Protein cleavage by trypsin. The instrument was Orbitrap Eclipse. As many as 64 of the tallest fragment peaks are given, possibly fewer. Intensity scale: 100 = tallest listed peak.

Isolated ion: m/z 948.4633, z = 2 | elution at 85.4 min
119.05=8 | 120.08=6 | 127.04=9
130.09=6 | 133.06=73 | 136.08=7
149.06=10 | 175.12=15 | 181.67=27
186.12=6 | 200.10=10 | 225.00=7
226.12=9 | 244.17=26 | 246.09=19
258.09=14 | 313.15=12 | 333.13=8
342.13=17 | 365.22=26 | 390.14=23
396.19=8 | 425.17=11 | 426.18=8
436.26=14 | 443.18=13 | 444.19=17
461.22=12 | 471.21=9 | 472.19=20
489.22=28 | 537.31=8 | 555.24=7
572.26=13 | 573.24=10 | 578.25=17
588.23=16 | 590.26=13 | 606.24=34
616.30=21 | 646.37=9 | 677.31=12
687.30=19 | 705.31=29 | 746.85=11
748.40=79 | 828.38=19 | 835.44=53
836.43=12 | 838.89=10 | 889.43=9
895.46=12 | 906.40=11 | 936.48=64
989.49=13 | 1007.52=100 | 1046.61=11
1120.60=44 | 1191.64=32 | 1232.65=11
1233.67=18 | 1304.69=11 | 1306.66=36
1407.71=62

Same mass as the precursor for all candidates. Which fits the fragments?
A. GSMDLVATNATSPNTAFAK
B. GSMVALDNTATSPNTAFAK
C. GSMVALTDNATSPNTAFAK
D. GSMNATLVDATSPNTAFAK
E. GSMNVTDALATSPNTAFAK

Option: E; peptide: GSMNVTDALATSPNTAFAK. b and y ions matched in the spectrum: 7 for A, 7 for B, 7 for C, 8 for D and 14 for E.

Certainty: 99%
Fragment assignments:
m/z 1007.52: y10
m/z 748.40: y7
m/z 936.48: y9
m/z 1407.71: y14
m/z 835.44: y8
m/z 1120.60: y11
m/z 1306.66: y13
m/z 1191.64: y12
m/z 489.22: b5
m/z 365.22: y3
m/z 390.14: b4
m/z 472.19: b5-NH3
m/z 246.09: internal MN
m/z 258.09: b3-H2O
m/z 436.26: y4
m/z 590.26: b6
m/z 461.22: a5
m/z 313.15: internal PNT
m/z 573.24: b6-NH3
m/z 537.31: y5
m/z 130.09: y1-NH3
m/z 120.08: imm. F